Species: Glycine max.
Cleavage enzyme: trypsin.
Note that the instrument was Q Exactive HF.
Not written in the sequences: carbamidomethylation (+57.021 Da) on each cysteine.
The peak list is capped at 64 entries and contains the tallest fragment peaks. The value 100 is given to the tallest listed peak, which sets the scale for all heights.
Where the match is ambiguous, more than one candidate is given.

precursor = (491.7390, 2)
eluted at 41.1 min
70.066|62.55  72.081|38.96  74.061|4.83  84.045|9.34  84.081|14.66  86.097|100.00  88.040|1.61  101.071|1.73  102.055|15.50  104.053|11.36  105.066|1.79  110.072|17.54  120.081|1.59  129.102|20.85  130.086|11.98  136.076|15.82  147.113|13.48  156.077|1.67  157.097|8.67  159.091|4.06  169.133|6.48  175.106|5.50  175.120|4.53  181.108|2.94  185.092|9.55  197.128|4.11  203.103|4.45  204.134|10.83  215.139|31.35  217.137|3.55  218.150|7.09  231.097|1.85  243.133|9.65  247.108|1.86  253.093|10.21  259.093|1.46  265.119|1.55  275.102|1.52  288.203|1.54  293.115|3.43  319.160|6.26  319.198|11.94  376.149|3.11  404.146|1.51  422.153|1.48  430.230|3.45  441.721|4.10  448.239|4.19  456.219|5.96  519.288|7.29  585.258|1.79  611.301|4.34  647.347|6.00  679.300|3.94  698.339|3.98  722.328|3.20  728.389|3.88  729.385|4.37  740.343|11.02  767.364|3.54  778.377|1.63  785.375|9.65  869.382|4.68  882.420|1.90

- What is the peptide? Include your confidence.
  LEEYETAK
How sure: confident
Runners-up: none in contention

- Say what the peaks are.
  {"imm T": 74.061, "imm E-H2O": 84.045, "imm K-NH3": 84.081, "imm L/I": 86.097, "imm E": 102.055, "y1-H2O": 129.102, "y1-NH3": 130.086, "imm Y": 136.076, "y1": 147.113, "a2": 215.139, "y2": 218.150, "b2": 243.133, "y3": 319.198, "EEY-H2O internal": 404.146, "EEY internal": 422.153, "y4-H2O": 430.230, "y4": 448.239, "y5": 611.301, "y6-H2O": 722.328, "y6": 740.343, "y7": 869.382}

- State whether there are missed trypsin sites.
  Missed cleavages: none.

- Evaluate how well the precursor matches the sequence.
  Calculated m/z 491.7400 implies an error of -2.1 ppm.

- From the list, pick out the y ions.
  y1, y2, y3, y4, y5, y6 and y7.

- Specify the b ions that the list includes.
  b2.